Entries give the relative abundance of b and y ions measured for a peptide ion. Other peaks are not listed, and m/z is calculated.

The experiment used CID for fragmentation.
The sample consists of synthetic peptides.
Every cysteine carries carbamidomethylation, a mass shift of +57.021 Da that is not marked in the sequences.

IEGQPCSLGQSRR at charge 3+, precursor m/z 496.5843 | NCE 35
166.114   1 y2(2+)
175.119   1 y1
243.134   41 b2
273.659   1 y4(2+)
300.155   3 b3
302.170   1 y5(2+)
331.220   1 y2
358.712   1 y6(2+)
402.228   1 y7(2+)
418.252   1 y3
428.214   15 b4
482.243   1 y8(2+)
525.267   1 b5
530.769   89 y9(2+)
546.311   1 y4
594.799   8 y10(2+)
603.332   1 y5
657.317   1 b12(2+)
685.297   1 b6
687.831   100 y12(2+)
716.416   1 y6
772.329   1 b7
803.448   1 y7
885.413   1 b8
942.435   1 b9
1157.526   1 b11

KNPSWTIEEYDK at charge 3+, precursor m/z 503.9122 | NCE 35
147.113   1 y1
213.105   1 y3(2+)
243.145   3 b2
262.140   5 y2
307.158   4 b5(2+)
340.198   2 b3
342.148   8 y5(2+)
357.682   20 b6(2+)
398.690   32 y6(2+)
414.224   28 b7(2+)
425.203   9 y3
427.230   3 b4
449.214   13 y7(2+)
478.745   28 b8(2+)
542.253   4 y8(2+)
543.267   11 b9(2+)
554.246   20 y4
613.309   13 b5
624.798   10 b10(2+)
634.296   3 y10(2+)
682.312   92 b11(2+)
683.288   100 y5
691.317   6 y11(2+)
714.357   25 b6
796.372   21 y6
827.441   7 b7
897.420   3 y7
956.484   1 b8
1083.499   1 y8
1085.526   1 b9

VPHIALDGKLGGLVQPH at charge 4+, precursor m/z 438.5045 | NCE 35
127.068   1 y2(2+)
156.077   3 y1
191.098   1 y3(2+)
197.128   1 b2
224.139   1 b4(2+)
240.632   4 y4(2+)
253.130   5 y2
259.658   5 b5(2+)
297.174   1 y5(2+)
311.184   1 b9(3+)
316.200   2 b6(2+)
325.685   1 y6(2+)
334.187   3 b3
335.866   1 y10(3+)
348.878   1 b10(3+)
354.195   1 y7(2+)
367.885   1 b11(3+)
373.713   5 b7(2+)
374.208   5 y11(3+)
381.188   7 y3
386.893   1 b12(3+)
402.224   1 b8(2+)
410.737   1 y8(2+)
411.903   9 y12(3+)
424.587   2 b13(3+)
447.271   2 b4
457.610   1 b14(3+)
466.272   1 b9(2+)
473.277   2 y14(3+)
474.785   1 y9(2+)
480.257   6 y4
500.296   1 b15(3+)
503.296   8 y10(2+)
518.309   6 b5
518.963   6 y15(3+)
522.814   1 b10(2+)
532.647   5 b16(3+)
551.314   100 y16(3+)
551.324   100 b11(2+)
560.809   22 y11(2+)
579.835   8 b12(2+)
593.341   1 y5
617.351   21 y12(2+)
631.393   2 b6
636.377   27 b13(2+)
650.362   1 y6
652.870   3 y13(2+)
685.911   4 b14(2+)
707.383   1 y7
709.412   3 y14(2+)
746.420   1 b7
749.941   1 b15(2+)
777.941   1 y15(2+)
798.467   1 b16(2+)
803.441   1 b8
820.468   1 y8
826.468   1 y16(2+)
931.536   1 b9
1005.584   1 y10
1044.620   1 b10
1120.611   1 y11
1158.663   1 b12

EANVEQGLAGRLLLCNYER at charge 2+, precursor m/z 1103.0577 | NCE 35
315.130   1 b3
414.198   2 b4
467.225   3 y3
543.241   1 b5
563.286   1 b11(2+)
581.268   7 y4
647.340   2 y10(2+)
671.299   1 b6
676.370   2 b13(2+)
682.859   2 y11(2+)
728.321   1 b7
732.912   1 b14(2+)
739.401   4 y12(2+)
741.298   17 y5
767.912   10 y13(2+)
812.927   1 b15(2+)
831.941   100 y14(2+)
841.405   2 b8
854.383   16 y6
869.949   1 b16(2+)
896.462   3 y15(2+)
912.442   2 b9
951.481   3 b17(2+)
967.467   13 y7
969.464   1 b10
1003.018   14 y17(2+)
1016.002   2 b18(2+)
1080.551   30 y8
1125.565   6 b11
1236.652   1 y9
1238.649   6 b12
1293.673   2 y10
1351.733   11 b13
1364.710   1 y11
1464.817   13 b14
1477.794   1 y12
1534.816   4 y13
1624.848   5 b15
1662.874   1 y14
1738.891   5 b16
1791.917   1 y15
1890.985   1 y16
1901.954   3 b17

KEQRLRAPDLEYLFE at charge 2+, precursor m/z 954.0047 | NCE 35
295.129   3 y2
386.203   1 b3
408.213   1 y3
441.767   2 b7(2+)
490.293   3 b8(2+)
542.305   5 b4
547.807   51 b9(2+)
571.276   2 y4
604.349   6 b10(2+)
655.389   7 b5
668.870   44 b11(2+)
683.356   1 y11(2+)
700.319   1 y5
750.402   15 b12(2+)
761.407   7 y12(2+)
806.944   28 b13(2+)
811.490   7 b6
813.403   9 y6
825.436   100 y13(2+)
880.478   50 b14(2+)
882.527   6 b7
889.957   49 y14(2+)
928.430   2 y7
979.580   2 b8
1025.483   3 y8
1094.607   33 b9
1096.520   8 y9
1207.691   1 b10
1252.621   4 y10
1336.733   1 b11
1365.705   7 y11
1499.797   1 b12
1521.806   1 y12
1612.881   1 b13
1649.865   1 y13
1759.949   1 b14
1778.907   1 y14

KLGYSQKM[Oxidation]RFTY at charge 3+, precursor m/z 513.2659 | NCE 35
182.081   5 y1
242.186   1 b2
275.155   1 b5(2+)
283.129   3 y2
299.208   1 b3
367.171   1 y5(2+)
403.232   1 b7(2+)
430.197   1 y3
431.218   5 y6(2+)
462.271   2 b4
476.750   1 b8(2+)
495.247   4 y7(2+)
538.763   4 y8(2+)
549.303   3 b5
554.800   2 b9(2+)
586.298   4 y4
620.295   4 y9(2+)
628.334   3 b10(2+)
648.806   62 y10(2+)
677.362   3 b6
678.858   8 b11(2+)
705.348   100 y11(2+)
733.334   9 y5
805.457   2 b7
861.429   3 y6
952.492   1 b8
989.487   1 y7
1076.519   1 y8

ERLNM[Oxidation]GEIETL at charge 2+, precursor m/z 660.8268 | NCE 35
233.150   24 y2
286.151   3 b2
359.171   1 b6(2+)
362.192   9 y3
399.235   2 b3
423.692   2 b7(2+)
475.276   9 y4
480.234   7 b8(2+)
513.278   7 b4
544.756   28 b9(2+)
595.280   100 b10(2+)
596.306   38 y10(2+)
604.319   7 y5
661.340   1 y6
717.335   2 b6
808.376   4 y7
846.377   28 b7
922.419   2 y8
959.461   38 b8
1035.503   2 y9
1088.504   48 b9
1189.552   2 b10
1191.604   1 y10